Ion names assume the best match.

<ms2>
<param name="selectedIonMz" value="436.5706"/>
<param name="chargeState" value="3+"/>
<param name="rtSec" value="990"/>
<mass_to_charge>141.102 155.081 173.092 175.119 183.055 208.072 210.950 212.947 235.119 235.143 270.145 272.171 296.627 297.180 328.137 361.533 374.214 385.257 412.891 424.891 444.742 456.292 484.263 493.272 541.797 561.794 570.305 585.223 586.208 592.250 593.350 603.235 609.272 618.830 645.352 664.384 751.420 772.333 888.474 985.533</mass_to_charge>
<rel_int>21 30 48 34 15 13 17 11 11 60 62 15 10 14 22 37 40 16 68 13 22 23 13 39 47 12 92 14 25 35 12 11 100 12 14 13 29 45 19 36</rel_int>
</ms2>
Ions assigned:
175.119 y1 +R
272.171 y2 +P
385.257 y3 +L
456.292 y4 +A
593.350 y5 +H
297.180 y5²⁺
664.384 y6 +A
751.420 y7 +S
888.474 y8 +H
444.742 y8²⁺
985.533 y9 +P
493.272 y9²⁺
541.797 y10²⁺ +P
361.533 y10³⁺
570.305 y11²⁺ +G
618.830 y12²⁺ +P
412.891 y12³⁺
484.263 y9-H2O²⁺
561.794 y11-NH3²⁺
270.145 b6-H2O²⁺
141.102 a2
155.081 int. PG
235.119 int. PH
Proposed sequence: APGPPHSAHALPR
Posterior probability: 0.99
Mods: none | Theoretical neutral mass: 1306.6895 Da | Intensity explained: 58% | Bond coverage: 12 of 12 | Source protein: G2 and S phase-expressed protein 1 (GTSE1, Q9NYZ3) | Position in protein: 202-214 | Neutral mass: 1306.690 Da | Order not shown by the fragments: none

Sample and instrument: organism=Homo sapiens. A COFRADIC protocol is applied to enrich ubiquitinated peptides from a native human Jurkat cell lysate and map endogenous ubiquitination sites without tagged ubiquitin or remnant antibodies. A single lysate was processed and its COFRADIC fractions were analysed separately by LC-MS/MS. Experimental condition: run type: fraction series; strain: Jurkat; material: cell lysate; extract: ubiquitinated peptides (COFRADIC enrichment); method: Q Exactive. The digestion used trypsin. Frag. method: HCD.